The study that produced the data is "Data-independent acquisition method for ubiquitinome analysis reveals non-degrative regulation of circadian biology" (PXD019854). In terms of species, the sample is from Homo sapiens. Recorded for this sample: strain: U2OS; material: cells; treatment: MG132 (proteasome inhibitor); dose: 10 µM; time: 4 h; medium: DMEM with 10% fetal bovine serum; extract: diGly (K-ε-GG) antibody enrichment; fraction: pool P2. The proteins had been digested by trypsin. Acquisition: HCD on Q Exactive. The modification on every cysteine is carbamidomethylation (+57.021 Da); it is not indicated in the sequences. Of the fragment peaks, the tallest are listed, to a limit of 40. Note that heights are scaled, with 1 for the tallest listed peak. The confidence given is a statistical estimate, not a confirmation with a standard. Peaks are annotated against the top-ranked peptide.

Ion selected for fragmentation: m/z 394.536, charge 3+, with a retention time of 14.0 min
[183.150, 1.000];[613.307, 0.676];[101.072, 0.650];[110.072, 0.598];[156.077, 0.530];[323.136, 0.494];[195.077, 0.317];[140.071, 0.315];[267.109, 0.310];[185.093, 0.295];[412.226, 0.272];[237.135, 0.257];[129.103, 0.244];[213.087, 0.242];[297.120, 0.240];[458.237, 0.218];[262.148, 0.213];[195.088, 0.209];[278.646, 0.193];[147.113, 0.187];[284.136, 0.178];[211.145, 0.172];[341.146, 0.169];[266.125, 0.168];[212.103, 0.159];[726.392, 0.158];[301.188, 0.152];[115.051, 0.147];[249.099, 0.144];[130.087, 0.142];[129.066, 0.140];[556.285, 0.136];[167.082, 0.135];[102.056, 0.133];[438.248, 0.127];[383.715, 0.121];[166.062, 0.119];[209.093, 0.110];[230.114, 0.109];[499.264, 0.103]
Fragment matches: y_4 at 613.31, immonium Q at 101.07, immonium H at 110.07, y_1 at 156.08, y_2-NH3 at 267.11, y_6(2+) at 412.23, b_2-H2O at 213.09, int(SK(gg)Q) at 458.24, y_2 at 284.14, b_3-H2O at 341.15, y_2-H2O at 266.13, y_5 at 726.39, a_1 at 102.06
First choice: ETQPISK(gg)QH
Assignment confidence: 0.99
Alternative assignments: none close
Modifications: a diglycine remnant of ubiquitin on K7 | Cleavages seen: 5 of 8 | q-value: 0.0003 | Order taken from the database: E1-Q3, S6-K7